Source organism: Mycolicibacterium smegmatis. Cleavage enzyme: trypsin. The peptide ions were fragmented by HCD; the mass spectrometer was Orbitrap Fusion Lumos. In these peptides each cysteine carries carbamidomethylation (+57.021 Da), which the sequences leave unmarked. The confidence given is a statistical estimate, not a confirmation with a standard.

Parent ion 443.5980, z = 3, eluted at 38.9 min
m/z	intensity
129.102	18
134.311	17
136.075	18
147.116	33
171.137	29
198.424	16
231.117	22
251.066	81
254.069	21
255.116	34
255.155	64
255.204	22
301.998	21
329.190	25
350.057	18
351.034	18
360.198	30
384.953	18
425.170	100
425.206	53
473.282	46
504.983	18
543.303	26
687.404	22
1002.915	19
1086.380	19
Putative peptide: ARAPFVTLLANR
Conf.: 90%
Modifications: none; Chemical formula: C60H101N19O15; Cleavages seen: 4 of 11; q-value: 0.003; From protein: Lipid droplet-associated protein (MSMEG_5225, A0R2T3); Residues: 187-198; Measured neutral mass: 1327.772 Da; Order taken from the database: A1-F5, T7-L8, A10-R12
Ions assigned: y3 (360.20), y4 (473.28), b5 (543.30), y6 (687.40)